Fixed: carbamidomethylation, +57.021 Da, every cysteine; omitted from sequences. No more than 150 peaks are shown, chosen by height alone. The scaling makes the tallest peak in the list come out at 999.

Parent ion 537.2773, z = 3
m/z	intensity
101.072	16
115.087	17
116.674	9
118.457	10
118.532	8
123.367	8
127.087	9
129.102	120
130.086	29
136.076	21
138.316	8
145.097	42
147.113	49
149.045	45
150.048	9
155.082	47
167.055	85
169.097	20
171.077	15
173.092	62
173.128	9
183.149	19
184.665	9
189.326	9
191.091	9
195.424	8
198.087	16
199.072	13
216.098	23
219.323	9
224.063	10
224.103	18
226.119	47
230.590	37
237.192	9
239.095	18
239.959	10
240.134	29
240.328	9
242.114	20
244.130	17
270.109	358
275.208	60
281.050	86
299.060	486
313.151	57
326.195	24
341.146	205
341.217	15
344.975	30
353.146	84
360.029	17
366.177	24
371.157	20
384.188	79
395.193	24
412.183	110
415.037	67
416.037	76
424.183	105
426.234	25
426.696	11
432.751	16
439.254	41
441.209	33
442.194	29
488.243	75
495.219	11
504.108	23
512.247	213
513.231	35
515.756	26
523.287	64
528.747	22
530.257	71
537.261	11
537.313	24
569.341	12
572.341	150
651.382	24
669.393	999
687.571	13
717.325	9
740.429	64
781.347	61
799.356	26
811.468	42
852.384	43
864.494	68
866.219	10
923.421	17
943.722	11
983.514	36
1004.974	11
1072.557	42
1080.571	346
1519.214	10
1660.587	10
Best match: QSATAAPGDAAPPAEKK
Estimated confidence: firm
Molecular formula: C68H112N20O25
Monoisotopic mass: 1608.8107 Da
Error: -0.4 ppm
Matched intensity: 64%
Cleavages seen: 9 of 16
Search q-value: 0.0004
Neutral mass: 1608.810 Da
Order not fixed by the main ion series: Q1-S2, A3-A6, G8-D9, P13-E15
Fragment matches: [(147.113, "y1"), (275.208, "y2"), (572.341, "y5"), (669.393, "y6"), (740.429, "y7"), (811.468, "y8"), (983.514, "y10"), (1080.571, "y11"), (216.098, "b2"), (530.257, "b6"), (799.356, "b9"), (129.102, "y1-H2O"), (130.086, "y1-NH3"), (651.382, "y6-H2O"), (326.195, "y6-H2O++"), (198.087, "b2-H2O"), (199.072, "b2-NH3"), (270.109, "b3-NH3"), (371.157, "b4-NH3"), (441.209, "b5-H2O"), (442.194, "b5-NH3"), (512.247, "b6-H2O"), (513.231, "b6-NH3"), (781.347, "b9-H2O"), (852.384, "b10-H2O"), (923.421, "b11-H2O"), (101.072, "a1"), (127.087, "int(PG-CO)"), (145.097, "int(AT-CO)"), (155.082, "int(PG)"), (169.097, "int(AP)"), (173.092, "int(AT)"), (226.119, "int(APG)"), (240.134, "int(AAP)"), (244.130, "int(ATA)"), (341.146, "int(APGD)"), (395.193, "int(PPAE)"), (412.183, "int(PGDAA)"), (426.234, "int(PAEK)"), (523.287, "int(PPAEK)")]

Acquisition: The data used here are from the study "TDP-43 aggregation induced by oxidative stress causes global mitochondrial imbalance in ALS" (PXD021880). The biological source of the sample is Mus musculus. Protein digestion was performed with trypsin. The spectra were recorded on Q Exactive HF. The peak lists were processed by MaxQuant, which moves fragments of known charge to their 1+ m/z.